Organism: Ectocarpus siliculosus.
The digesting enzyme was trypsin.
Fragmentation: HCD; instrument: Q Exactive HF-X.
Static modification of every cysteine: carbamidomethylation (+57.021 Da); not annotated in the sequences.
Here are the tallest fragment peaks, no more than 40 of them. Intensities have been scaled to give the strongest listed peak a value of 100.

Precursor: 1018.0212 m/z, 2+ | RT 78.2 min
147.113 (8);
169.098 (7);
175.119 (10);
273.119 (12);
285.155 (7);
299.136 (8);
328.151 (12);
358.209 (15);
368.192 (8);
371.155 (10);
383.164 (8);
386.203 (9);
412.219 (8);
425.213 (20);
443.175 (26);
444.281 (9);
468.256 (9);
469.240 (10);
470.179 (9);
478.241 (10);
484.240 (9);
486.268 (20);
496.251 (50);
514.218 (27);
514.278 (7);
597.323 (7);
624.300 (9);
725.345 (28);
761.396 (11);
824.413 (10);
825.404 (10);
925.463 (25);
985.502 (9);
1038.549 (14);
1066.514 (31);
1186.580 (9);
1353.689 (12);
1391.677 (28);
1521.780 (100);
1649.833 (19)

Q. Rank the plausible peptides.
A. TGGGLGAPASDIITVTSENFK (99%)

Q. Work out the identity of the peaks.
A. y1 at 147.113; AP internal at 169.098; b4 at 273.119; GGGL internal at 285.155; a5 at 358.209; b5-H2O at 368.192; PASD internal at 371.155; b5 at 386.203; b6-H2O at 425.213; PASDI internal at 484.240; b7-H2O at 496.251; PASDII internal at 597.323; y5 at 624.300; y6 at 725.345; y14^2 at 761.396; y7 at 824.413; y8 at 925.463; y9 at 1038.549; y12 at 1353.689; y14 at 1521.780; y16 at 1649.833